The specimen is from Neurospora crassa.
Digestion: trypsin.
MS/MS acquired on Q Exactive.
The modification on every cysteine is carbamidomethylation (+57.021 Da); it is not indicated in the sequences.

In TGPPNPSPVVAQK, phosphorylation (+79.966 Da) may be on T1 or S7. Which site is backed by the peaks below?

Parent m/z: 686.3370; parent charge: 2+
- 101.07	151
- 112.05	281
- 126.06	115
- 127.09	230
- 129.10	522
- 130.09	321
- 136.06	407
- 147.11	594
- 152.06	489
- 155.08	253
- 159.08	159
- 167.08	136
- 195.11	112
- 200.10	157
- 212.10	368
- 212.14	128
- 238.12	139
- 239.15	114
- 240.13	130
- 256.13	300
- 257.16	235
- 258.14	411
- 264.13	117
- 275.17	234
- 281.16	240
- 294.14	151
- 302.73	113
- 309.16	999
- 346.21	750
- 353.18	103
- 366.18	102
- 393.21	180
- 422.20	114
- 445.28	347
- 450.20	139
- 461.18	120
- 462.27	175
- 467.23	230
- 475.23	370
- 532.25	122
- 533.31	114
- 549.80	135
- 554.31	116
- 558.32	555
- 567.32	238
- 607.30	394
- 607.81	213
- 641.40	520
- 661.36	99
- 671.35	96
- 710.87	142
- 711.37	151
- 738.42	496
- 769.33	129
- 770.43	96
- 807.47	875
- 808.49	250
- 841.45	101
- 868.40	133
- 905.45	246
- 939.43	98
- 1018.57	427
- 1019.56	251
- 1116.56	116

The fragment evidence, b3 at 256.13, y11++ at 607.30 and y8 at 905.45, agrees with S7 but not with T1. The answer is S7, corresponding to TGPPNPS(+79.97)PVVAQK.

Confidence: 0.99
Fragment ions:
* 101.07 = imm. Q
* 127.09 = int(GP-CO)
* 129.10 = y1-H2O
* 130.09 = y1-NH3
* 147.11 = y1
* 155.08 = int(GP)
* 159.08 = b2
* 195.11 = int(PP)
* 200.10 = int(AQ)
* 212.10 = int(PN)
* 238.12 = b3-H2O
* 256.13 = b3
* 257.16 = y2-H2O
* 258.14 = y2-NH3
* 275.17 = y2
* 309.16 = int(PPN)
* 346.21 = y3
* 353.18 = b4
* 366.18 = int(GPPN)
* 445.28 = y4
* 450.20 = b5-NH3
* 461.18 = int(PS(+79.97)PV)
* 467.23 = b5
* 558.32 = y11-H3PO4++
* 607.30 = y11++
* 641.40 = y6
* 807.47 = y8-H3PO4
* 905.45 = y8
* 1018.57 = y10-H3PO4
* 1116.56 = y10